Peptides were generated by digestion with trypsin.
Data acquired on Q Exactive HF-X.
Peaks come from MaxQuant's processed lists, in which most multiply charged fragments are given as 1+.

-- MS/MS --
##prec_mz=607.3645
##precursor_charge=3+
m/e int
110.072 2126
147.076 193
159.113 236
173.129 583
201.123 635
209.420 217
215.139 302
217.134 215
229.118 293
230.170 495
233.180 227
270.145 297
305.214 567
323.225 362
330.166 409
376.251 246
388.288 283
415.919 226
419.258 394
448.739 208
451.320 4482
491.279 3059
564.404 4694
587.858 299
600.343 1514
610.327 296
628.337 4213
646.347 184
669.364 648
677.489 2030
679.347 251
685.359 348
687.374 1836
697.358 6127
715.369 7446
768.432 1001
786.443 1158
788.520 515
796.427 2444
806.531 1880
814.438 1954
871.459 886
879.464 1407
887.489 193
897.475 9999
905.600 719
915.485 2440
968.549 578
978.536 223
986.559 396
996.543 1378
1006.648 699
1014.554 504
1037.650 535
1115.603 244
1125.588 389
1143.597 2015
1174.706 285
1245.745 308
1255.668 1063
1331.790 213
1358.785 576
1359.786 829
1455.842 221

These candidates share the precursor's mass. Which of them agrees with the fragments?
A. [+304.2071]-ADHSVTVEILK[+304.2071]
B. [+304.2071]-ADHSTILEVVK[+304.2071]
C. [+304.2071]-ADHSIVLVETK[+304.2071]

A; [+304.2071]-ADHSVTVEILK[+304.2071].

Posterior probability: 99%
Annotation:
110.07	imm. H
173.13	int VT-CO
201.12	int VT
229.12	int VE
305.21	tag ion
330.17	int TVE
376.25	b1
451.32	y1
491.28	b2
564.40	y2
600.34	a3
610.33	b3-H2O
628.34	b3
677.49	y3
687.37	a4
697.36	b4-H2O
715.37	b4
786.44	a5
788.52	y4-H2O
796.43	b5-H2O
806.53	y4
814.44	b5
887.49	a6
897.48	b6-H2O
905.60	y5
915.49	b6
986.56	a7
996.54	b7-H2O
1006.65	y6
1014.55	b7
1115.60	a8
1125.59	b8-H2O
1143.60	b8